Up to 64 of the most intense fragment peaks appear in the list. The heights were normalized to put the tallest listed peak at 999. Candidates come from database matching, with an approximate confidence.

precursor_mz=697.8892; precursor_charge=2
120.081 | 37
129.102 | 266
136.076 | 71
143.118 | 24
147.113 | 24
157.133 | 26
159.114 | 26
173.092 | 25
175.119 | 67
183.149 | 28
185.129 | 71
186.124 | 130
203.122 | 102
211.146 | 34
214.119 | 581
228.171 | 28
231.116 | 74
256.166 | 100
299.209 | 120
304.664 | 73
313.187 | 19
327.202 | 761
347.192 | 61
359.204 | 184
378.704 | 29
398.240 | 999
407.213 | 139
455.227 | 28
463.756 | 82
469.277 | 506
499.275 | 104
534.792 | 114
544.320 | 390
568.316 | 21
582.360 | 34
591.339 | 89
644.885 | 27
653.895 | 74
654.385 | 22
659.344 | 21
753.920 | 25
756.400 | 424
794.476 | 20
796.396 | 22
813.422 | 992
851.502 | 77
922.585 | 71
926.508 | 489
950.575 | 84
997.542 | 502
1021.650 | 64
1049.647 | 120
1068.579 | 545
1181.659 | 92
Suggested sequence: (+43.01)-GIIAALGPDGKPSR - 0.90
Mods: carbamylation on the N-terminus | Cleavages seen: 10 of 13 | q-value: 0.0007 | Measured neutral mass: 1393.764 Da
Assigned peaks:
175.119 y1
359.204 y3
544.320 y5
659.344 y6
756.400 y7
378.704 y7^2+
813.422 y8
407.213 y8^2+
926.508 y9
463.756 y9^2+
997.542 y10
499.275 y10^2+
1068.579 y11
534.792 y11^2+
1181.659 y12
591.339 y12^2+
214.119 b2
327.202 b3
398.240 b4
469.277 b5
582.360 b6
796.396 y8-NH3
186.124 a2
299.209 a3
157.133 internal IA-CO
185.129 internal IA
256.166 internal IAA
313.187 internal KPS

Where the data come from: Enzyme used for proteolysis: trypsin. Setup: Q Exactive, HCD.